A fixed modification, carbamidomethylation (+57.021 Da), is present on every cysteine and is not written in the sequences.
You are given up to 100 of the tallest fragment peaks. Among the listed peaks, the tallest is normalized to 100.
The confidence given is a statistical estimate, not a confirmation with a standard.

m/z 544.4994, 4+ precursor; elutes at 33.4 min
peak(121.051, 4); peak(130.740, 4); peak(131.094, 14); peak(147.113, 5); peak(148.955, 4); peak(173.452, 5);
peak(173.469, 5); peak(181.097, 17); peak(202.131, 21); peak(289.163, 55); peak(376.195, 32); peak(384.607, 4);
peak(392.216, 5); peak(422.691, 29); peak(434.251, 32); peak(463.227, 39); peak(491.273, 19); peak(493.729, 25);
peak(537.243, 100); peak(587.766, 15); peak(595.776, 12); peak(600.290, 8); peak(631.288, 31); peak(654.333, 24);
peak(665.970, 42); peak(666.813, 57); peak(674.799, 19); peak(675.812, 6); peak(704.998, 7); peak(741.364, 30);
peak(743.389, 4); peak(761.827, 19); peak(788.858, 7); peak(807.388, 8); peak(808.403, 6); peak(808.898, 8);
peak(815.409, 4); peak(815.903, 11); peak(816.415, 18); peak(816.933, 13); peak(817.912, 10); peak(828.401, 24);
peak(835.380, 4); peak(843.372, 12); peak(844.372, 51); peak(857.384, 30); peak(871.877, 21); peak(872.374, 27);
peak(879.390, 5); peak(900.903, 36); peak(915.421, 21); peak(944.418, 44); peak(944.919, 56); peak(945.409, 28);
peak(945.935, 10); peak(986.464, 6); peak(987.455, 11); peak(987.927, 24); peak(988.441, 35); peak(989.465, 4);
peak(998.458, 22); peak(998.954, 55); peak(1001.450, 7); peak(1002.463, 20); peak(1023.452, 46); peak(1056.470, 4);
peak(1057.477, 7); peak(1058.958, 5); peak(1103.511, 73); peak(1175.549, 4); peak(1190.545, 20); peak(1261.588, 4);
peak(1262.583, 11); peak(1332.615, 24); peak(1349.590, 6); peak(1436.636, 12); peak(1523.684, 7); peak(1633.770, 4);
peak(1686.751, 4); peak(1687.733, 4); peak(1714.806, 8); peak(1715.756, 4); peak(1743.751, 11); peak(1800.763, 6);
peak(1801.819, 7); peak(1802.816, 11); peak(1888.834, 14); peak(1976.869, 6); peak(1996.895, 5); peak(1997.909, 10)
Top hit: YRPGYSSSSTSAAM[Oxidation]PHSSSAK
Confidence: almost certain
Modifications: oxidation on M14
Calculated mass: 2173.9698 Da
Precursor mass error: -0.6 ppm
Explained intensity: 77%
Taxon: Mus musculus
Precursor neutral mass: 2173.968 Da
Peaks accounted for:
  131.094 z(1)
  147.113 y(1)
  181.097 c(1)
  202.131 z(2)
  289.163 z(3)
  376.195 z(4)
  392.216 y(4)
  422.691 z(8)++
  434.251 c(3)
  463.227 z(5)
  491.273 c(4)
  493.729 z(10)++
  537.243 z(11)++
  587.766 z(12)++
  595.776 c(11)++
  600.290 z(6)
  631.288 c(12)++
  654.333 c(5)
  665.970 z(20)+++
  666.813 c(13)++
  674.799 z(14)++
  741.364 c(6)
  761.827 z(16)++
  788.858 c(15)++
  828.401 c(7)
  843.372 z(17)++
  844.372 z(8)
  857.384 c(16)++
  871.877 z(18)++
  872.374 z(18)++ 13C
  900.903 c(17)++
  915.421 c(8)
  944.418 c(18)++
  944.919 c(18)++ 13C
  987.455 z(10)+H
  987.927 c(19)++
  998.458 z(20)++
  1001.450 c(9)-H
  1002.463 c(9)
  1023.452 c(20)++
  1103.511 c(10)
  1190.545 c(11)
  1261.588 c(12)
  1332.615 c(13)
  1436.636 z(15)+H
  1743.751 z(18)+H
  1996.895 z(20)+H
  1997.909 z(20)+H 13C

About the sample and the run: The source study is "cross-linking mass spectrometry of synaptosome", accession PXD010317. Organism(s): Mus musculus. Conditions of this sample: run type: fraction series; strain: C57BL/6; material: hippocampus; extract: synaptosome fraction; treatment: DSSO cross-linking; fraction: SCX fraction 19. Digest: trypsin. Peptides were fragmented with ETD and the spectra were recorded on LTQ Orbitrap Elite.